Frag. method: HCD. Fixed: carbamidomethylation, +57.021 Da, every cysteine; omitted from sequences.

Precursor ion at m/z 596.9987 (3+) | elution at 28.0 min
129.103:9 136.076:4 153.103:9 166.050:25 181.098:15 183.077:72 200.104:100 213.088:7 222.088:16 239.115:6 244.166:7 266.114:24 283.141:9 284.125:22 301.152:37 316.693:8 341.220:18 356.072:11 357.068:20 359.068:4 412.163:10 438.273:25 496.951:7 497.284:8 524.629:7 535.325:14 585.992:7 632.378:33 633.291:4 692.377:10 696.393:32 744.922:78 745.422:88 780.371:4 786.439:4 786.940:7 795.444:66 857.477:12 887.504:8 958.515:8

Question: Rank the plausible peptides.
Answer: AQTPPRPGPPSAPPPPPK
P(correct): 99%

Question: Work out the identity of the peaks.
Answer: 200.104 = b_2, 745.422 = y_15^2+ isotope, 744.922 = y_15^2+, 183.077 = b_2-17, 795.444 = y_16^2+, 301.152 = b_3, 632.378 = y_6, 696.393 = y_14^2+, 438.273 = y_4, 284.125 = b_3-17, 341.220 = y_3, 535.325 = y_5, 283.141 = b_3-18, 129.103 = y_1-18, 497.284 = y_15^3+ isotope, 316.693 = y_6^2+, 887.504 = y_9, 244.166 = y_2, 496.951 = y_15^3+, 786.940 = y_16-17^2+, 786.439 = y_16-18^2+